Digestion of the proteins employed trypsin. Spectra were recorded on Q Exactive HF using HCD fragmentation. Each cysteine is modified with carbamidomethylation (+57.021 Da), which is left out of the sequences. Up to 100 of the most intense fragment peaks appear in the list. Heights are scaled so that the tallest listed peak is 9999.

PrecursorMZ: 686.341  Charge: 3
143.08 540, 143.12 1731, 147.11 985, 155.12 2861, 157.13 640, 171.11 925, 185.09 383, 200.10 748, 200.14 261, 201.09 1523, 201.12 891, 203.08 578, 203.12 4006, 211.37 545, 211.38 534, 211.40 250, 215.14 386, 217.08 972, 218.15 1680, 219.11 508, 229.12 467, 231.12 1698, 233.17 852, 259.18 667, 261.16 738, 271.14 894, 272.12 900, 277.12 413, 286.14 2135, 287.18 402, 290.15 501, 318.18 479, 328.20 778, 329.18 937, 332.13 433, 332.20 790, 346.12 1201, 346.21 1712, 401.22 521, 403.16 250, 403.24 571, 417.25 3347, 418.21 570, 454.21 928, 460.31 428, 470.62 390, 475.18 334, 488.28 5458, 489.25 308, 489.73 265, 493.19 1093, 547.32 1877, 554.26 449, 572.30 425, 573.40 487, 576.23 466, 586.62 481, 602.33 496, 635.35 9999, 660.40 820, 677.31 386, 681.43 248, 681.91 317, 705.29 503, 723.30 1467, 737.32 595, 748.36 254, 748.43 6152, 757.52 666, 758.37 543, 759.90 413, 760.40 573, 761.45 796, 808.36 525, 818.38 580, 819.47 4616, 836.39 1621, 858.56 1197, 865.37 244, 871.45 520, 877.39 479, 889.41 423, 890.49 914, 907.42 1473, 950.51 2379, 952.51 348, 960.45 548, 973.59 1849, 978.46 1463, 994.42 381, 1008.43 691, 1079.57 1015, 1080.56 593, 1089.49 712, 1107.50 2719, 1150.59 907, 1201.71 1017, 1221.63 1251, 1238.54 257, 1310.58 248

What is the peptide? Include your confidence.
VMSEEFIAAEMALFAAQAK (high, 99%)

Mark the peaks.
143.08 [int(AA)], 147.11 [y1], 200.10 [int(AQ)], 200.14 [y2-H2O], 201.09 [int(AE)], 201.12 [y2-NH3], 203.08 [int(MA)], 203.12 [a2], 217.08 [int(SE)], 218.15 [y2], 219.11 [int(FA)], 231.12 [b2], 233.17 [int(FI-CO)], 261.16 [int(FI)], 271.14 [int(AAQ)], 272.12 [int(AAE)], 277.12 [int(EF)], 290.15 [a3], 318.18 [y6++], 328.20 [y3-H2O], 329.18 [y3-NH3], 332.13 [int(AEM)], 332.20 [int(FIA)], 346.12 [int(SEE)], 346.21 [y3], 403.16 [int(AAEM)], 403.24 [int(FIAA)], 417.25 [y4], 418.21 [int(FAAQ)], 488.28 [y5], 493.19 [int(SEEF)], 576.23 [b5], 635.35 [y6], 705.29 [b6-H2O], 723.30 [b6], 748.43 [y7], 818.38 [b7-H2O], 819.47 [y8], 836.39 [b7], 889.41 [b8-H2O], 907.42 [b8], 950.51 [y9], 960.45 [b9-H2O], 978.46 [b9], 1089.49 [b10-H2O], 1107.50 [b10], 1150.59 [y11], 1221.63 [y12], 1238.54 [b11]

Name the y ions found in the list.
y1, y2, y3, y4, y5, y6, y7, y8, y9, y11 and y12.

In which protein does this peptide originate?
NAD(P) transhydrogenase subunit alpha (pntA, P73496), residues 250 to 268.

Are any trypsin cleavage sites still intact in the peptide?
Missed sites: 0.

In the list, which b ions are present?
b2, b5, b6, b7, b8, b9, b10 and b11.